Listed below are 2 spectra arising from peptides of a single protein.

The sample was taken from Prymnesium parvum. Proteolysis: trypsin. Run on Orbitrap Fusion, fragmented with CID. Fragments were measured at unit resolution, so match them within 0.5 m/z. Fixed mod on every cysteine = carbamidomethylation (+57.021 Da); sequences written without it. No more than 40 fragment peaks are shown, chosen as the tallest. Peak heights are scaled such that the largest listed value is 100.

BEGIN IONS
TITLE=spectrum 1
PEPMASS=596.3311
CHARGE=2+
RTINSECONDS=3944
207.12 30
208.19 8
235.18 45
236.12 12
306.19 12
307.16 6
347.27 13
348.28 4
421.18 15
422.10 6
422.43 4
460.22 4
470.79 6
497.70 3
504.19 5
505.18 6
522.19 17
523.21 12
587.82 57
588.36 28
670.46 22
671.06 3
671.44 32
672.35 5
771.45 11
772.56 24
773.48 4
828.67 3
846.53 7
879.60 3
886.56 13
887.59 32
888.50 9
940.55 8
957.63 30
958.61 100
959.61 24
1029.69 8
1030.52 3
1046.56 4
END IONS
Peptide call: YAADTPIITVK
Certainty: 99%
Close rivals: none
Peak identities:
a2: 207.12
b2: 235.18
b3: 306.19
y3: 347.27
b4: 421.18
y4: 460.22
b5-H2O: 504.19
b5-NH3: 505.18
b5: 522.19
parent-H2O^2: 587.82
y6: 670.46
y7: 771.45
y8: 886.56
y9-NH3: 940.55
y9: 957.63

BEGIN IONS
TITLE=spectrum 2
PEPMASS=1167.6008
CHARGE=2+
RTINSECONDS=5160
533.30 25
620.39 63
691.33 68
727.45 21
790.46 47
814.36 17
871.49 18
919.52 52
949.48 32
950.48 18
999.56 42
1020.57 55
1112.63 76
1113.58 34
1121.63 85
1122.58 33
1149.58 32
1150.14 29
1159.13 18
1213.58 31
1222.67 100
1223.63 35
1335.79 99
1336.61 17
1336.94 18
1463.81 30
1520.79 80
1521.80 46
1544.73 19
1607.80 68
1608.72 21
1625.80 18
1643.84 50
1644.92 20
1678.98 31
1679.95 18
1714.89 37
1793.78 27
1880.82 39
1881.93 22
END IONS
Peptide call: LIQVSDASGQLTTTEVASGELSK
Certainty: 99%
Close rivals: none
Peak identities:
y5: 533.30
y6: 620.39
y7: 691.33
b7: 727.45
y8: 790.46
b8: 814.36
b9: 871.49
y9: 919.52
b10: 999.56
y10: 1020.57
b11: 1112.63
b11+i: 1113.58
y11: 1121.63
y11+i: 1122.58
b12: 1213.58
y12: 1222.67
y12+i: 1223.63
y13: 1335.79
y13+i: 1336.61
y14: 1463.81
y15: 1520.79
y15+i: 1521.80
b15: 1544.73
y16: 1607.80
y16+i: 1608.72
b16-H2O: 1625.80
b16: 1643.84
b16+i: 1644.92
y17: 1678.98
y17+i: 1679.95
b17: 1714.89
y18: 1793.78
y19: 1880.82
y19+i: 1881.93

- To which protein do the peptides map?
  HP domain-containing protein (AB1Y20_017897, A0AB34JQ23).

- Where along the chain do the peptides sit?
  LIQVSDASGQLTTTEVASGELSK (260-282), YAADTPIITVK (701-711).

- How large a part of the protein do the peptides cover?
  34/837 residues (4%).